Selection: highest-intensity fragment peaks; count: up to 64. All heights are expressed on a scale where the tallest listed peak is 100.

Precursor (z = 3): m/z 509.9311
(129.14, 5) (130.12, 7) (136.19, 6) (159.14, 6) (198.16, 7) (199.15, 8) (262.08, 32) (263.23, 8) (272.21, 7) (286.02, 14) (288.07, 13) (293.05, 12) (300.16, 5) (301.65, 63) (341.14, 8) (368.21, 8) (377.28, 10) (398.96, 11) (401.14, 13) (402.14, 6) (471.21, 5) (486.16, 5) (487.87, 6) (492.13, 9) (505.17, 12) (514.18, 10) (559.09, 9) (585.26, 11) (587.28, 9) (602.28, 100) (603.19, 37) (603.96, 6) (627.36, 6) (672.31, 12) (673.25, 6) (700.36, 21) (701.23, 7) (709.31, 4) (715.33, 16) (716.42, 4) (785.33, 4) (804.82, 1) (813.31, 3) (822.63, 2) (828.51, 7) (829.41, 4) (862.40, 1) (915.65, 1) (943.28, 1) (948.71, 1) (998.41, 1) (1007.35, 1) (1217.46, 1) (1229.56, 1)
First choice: LWDDGIILPQDSR
How sure: 0.99
Could also be: none found
Chemical formula: C68H106N18O22; Theoretical neutral mass: 1526.7729 Da; Observed mass: 1526.771 Da
Identified fragments: imm(W) at 159.14; y(2) at 262.08; a(2) at 272.21; b(2) at 300.16; y(5)++ at 301.65; y(3) at 377.28; y(8)++ at 471.21; y(4) at 505.17; y(5)-NH3 at 585.26; b(5) at 587.28; y(5) at 602.28; y(5) M+1 at 603.19; a(6) at 672.31; b(6) at 700.36; b(6) M+1 at 701.23; y(6) at 715.33; y(6) M+1 at 716.42; b(7) at 813.31; y(7) at 828.51; y(7) M+1 at 829.41

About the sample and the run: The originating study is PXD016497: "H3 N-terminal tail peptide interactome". The sample was sourced from Xenopus laevis. Sample conditions: material: egg extract; extract: biotinylated H3.3 N-terminal tail peptide pull-down, streptavidin beads. Protein digestion was performed with trypsin. Instrument and fragmentation method: Orbitrap Fusion, HCD. Fragment m/z values are accurate only to about 0.5.